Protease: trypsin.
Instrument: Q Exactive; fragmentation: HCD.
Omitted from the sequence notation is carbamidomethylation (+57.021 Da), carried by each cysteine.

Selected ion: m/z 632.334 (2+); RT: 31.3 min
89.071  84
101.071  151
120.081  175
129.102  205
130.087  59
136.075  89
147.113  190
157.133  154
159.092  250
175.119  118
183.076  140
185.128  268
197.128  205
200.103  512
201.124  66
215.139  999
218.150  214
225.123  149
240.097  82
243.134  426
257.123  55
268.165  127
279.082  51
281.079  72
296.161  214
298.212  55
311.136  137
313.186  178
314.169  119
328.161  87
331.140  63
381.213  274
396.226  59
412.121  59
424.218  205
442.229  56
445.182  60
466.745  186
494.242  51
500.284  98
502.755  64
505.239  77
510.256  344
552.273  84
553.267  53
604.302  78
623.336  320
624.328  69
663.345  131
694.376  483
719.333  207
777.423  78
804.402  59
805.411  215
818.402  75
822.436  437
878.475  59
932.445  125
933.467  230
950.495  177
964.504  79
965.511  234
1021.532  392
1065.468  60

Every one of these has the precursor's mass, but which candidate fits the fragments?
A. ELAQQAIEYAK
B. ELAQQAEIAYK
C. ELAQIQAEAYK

Candidate A. Matches (b and y ions) = 12 for A, 10 for B and 9 for C.

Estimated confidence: secure, 99%
Explained peaks: immonium Q = 101.071; y1-H2O+ = 129.102; y1-NH3+ = 130.087; immonium Y = 136.075; y1+ = 147.113; int LA-CO = 157.133; int LA = 185.128; int AQ = 200.103; y2-NH3+ = 201.124; a2+ = 215.139; y2+ = 218.150; b2-H2O+ = 225.123; b2+ = 243.134; int QQ = 257.123; b3-H2O+ = 296.161; int LAQ = 313.186; b3+ = 314.169; int AQQ = 328.161; y3+ = 381.213; b4-H2O+ = 424.218; b4+ = 442.229; y8-H2O++ = 466.745; y9-NH3++ = 502.755; y4+ = 510.256; b5-H2O+ = 552.273; b5-NH3+ = 553.267; y5+ = 623.336; y6+ = 694.376; y7-NH3+ = 805.411; y7+ = 822.436; y8-NH3+ = 933.467; y8+ = 950.495; y9+ = 1021.532